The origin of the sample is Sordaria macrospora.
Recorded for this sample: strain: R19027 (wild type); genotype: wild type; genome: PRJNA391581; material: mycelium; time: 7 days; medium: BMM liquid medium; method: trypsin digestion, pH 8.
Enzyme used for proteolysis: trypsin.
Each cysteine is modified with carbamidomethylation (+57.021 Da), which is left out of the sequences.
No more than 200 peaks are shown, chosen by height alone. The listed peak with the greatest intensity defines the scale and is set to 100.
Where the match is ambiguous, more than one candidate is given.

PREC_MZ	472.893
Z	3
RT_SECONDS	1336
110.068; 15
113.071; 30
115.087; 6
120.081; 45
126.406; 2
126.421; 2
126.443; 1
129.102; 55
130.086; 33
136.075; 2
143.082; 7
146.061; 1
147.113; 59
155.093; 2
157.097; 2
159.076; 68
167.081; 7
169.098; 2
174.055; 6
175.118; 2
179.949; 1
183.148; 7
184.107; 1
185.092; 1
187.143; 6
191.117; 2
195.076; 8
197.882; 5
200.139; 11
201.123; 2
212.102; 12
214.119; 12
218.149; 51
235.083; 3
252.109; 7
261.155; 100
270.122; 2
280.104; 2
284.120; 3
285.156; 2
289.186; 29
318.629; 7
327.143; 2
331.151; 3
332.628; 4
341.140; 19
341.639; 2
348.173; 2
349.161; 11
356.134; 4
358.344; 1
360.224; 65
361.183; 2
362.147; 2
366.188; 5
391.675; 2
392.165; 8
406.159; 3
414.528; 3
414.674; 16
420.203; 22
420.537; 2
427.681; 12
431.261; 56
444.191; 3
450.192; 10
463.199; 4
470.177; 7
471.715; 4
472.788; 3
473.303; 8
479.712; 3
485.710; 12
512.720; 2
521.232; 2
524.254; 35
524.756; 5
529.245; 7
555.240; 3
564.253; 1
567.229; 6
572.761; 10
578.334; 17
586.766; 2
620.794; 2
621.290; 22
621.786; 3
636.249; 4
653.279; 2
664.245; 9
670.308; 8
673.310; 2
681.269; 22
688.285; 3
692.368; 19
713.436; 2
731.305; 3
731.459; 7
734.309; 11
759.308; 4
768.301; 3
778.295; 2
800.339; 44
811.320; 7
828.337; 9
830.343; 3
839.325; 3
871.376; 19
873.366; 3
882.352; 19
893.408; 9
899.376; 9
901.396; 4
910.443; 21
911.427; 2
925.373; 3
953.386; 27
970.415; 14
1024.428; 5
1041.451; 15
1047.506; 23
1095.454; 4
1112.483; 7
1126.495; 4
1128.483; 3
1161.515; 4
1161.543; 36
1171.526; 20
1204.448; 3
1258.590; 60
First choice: ASPNHW[+31.9898]NFAAAAK
P(correct): 0.90
PTMs: dioxidation on W6 | Elemental formula: C63H89N19O19 | Explained intensity: 58% | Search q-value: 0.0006 | Source protein: Peptidase M20 dimerisation domain-containing protein (SMACR_06937, A0A8S8ZS56) | Residues: 443-455 | Organism: Sordaria macrospora | Neutral mass: 1415.657 Da | Order not shown by the fragments: A1-S2
Peak assignments:
147.113	y1
218.149	y2
289.186	y3
360.224	y4
431.261	y5
578.334	y6
692.368	y7
910.443	y8
1047.506	y9
524.254	y9^2
1161.543	y10
1258.590	y11
420.203	y11^3
159.076	b2
1128.483	b10
129.102	y1-H2O
130.086	y1-NH3
200.139	y2-H2O
201.123	y2-NH3
893.408	y8-NH3
572.761	y10-NH3^2
621.290	y11-NH3^2
115.087	int. AA-CO
143.082	int. AA
157.097	int. SP-CO
167.081	int. SP-H2O
184.107	int. PN-CO
185.092	int. SP
212.102	int. PN
214.119	int. AAA
252.109	int. NH
285.156	int. AAAA
349.161	int. PNH
356.134	int. HW[+31.9898]
470.177	int. NHW[+31.9898]
567.229	int. PNHW[+31.9898]
681.269	int. PNHW[+31.9898]N
828.337	int. PNHW[+31.9898]NF
120.081	Imm-F
420.537	y11^3 13C
524.756	y9^2 13C
621.786	y11-NH3^2 13C